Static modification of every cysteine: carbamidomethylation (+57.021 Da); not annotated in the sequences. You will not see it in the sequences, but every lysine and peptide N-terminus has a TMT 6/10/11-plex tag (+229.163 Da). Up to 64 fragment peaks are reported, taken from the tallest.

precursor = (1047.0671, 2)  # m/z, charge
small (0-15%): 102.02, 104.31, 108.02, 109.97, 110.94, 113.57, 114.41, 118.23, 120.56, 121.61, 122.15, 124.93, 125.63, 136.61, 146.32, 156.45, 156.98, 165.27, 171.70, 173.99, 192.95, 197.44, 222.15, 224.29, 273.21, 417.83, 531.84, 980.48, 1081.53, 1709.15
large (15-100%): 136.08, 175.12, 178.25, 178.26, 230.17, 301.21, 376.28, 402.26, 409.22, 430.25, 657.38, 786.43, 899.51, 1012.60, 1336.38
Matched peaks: [(175.12, "y1"), (409.22, "y3"), (980.48, "y9"), (1081.53, "y10"), (301.21, "b1"), (430.25, "b2"), (657.38, "b4"), (786.43, "b5"), (899.51, "b6"), (1012.60, "b7"), (273.21, "a1"), (402.26, "a2"), (230.17, "cleaved tag")]
Candidate: AELNEILTNTLAGDFSR (0.99)
Elemental formula: C88[13C]4H150N23[15N]O31; Monoisotopic mass: 2092.1003 Da; Matched intensity: 45%; Cleavages seen: 9 of 16; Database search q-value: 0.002; Protein: ATP-dependent endonuclease of the OLD family-like protein (Dhaf_4449, B8FVQ2); Residues: 518-534; Organism: Desulfitobacterium hafniense

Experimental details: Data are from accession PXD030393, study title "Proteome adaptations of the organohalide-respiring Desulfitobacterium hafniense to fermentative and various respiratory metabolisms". Sample from Desulfitobacterium hafniense DCB-2. Recorded for this sample: strain: DCB-2; material: cells; extract: OFF-Gel peptide fraction; fraction: 01. The proteins had been digested by trypsin. The instrument in this experiment was Orbitrap Fusion Lumos; ions were fragmented by HCD.